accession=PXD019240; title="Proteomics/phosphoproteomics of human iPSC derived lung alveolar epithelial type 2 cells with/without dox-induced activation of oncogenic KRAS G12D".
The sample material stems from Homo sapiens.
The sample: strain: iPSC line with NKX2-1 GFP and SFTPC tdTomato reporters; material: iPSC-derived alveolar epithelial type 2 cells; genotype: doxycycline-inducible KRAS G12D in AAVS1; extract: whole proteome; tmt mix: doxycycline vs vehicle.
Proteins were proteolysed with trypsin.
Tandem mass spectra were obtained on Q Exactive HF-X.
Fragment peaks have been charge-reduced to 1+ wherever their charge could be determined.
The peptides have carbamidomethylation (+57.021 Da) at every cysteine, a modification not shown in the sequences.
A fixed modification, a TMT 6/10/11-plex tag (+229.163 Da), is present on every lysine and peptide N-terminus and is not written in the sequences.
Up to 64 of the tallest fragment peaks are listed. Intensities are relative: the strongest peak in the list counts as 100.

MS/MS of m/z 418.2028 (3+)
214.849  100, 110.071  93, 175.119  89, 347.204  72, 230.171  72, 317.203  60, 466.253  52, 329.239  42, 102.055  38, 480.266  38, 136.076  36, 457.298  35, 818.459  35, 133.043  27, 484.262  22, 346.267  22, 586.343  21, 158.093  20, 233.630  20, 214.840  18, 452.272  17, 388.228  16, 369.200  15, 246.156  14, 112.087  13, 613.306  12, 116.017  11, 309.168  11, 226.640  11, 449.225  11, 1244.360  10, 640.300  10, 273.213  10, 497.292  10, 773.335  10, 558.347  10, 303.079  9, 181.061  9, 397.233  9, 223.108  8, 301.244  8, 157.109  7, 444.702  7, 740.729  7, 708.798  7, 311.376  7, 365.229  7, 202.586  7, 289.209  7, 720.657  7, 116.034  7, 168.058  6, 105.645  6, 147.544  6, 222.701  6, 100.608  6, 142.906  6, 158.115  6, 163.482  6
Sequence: SYCEHTAR 0.99
Mods: only the fixed ones | Molecular formula: C49[13C]4H82N15[15N]O17S | Error: -0.3 ppm | Share of listed intensity explained: 58% | Bond coverage: 7 of 7 | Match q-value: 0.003 | Taxon: Homo sapiens | Neutral mass: 1251.587 Da
Ion assignments: 102.055: E immonium, 110.071: H immonium, 112.087: R-NH3 immonium, 133.043: C(cam) immonium, 136.076: Y immonium, 157.109: y1-H2O, 158.093: y1-NH3, 175.119: y1, 230.171: tag ion, 233.630: y4-H2O++, 246.156: y2, 289.209: a1, 317.203: b1, 347.204: y3, 444.702: b5-H2O++, 452.272: a2, 466.253: y4-H2O, 480.266: b2, 484.262: y4, 613.306: y5, 640.300: b3, 773.335: y6